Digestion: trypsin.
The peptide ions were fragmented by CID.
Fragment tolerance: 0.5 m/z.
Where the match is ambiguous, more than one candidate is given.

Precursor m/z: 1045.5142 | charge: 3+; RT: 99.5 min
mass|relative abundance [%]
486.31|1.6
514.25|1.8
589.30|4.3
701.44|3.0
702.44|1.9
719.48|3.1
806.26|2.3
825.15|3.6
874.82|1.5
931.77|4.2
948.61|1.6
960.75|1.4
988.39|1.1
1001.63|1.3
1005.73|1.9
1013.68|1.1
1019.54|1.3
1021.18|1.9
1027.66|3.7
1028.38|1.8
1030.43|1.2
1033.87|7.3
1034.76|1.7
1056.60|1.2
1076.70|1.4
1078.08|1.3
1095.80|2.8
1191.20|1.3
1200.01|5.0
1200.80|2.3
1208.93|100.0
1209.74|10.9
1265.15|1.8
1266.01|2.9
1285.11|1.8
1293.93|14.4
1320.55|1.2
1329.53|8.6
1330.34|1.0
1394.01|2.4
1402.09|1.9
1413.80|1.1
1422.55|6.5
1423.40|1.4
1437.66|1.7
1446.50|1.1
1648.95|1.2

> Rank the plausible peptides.
QYGEAGLPENTINVYTNGHAGQSLAAYAPK 0.99

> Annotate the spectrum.
589.30 -> b6-NH3, 701.44 -> b7-H2O, 719.48 -> b7, 806.26 -> y23^3+, 825.15 -> y16^2+, 931.77 -> y18^2+, 1095.80 -> y21^2+, 1208.93 -> y23^2+, 1293.93 -> y25^2+ or b25^2+, 1329.53 -> y26^2+ or b26^2+, 1394.01 -> y27^2+, 1422.55 -> y28^2+

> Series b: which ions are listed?
b7.

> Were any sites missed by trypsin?
No site was missed.

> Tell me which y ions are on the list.
y16, y18, y21, y23, y27 and y28.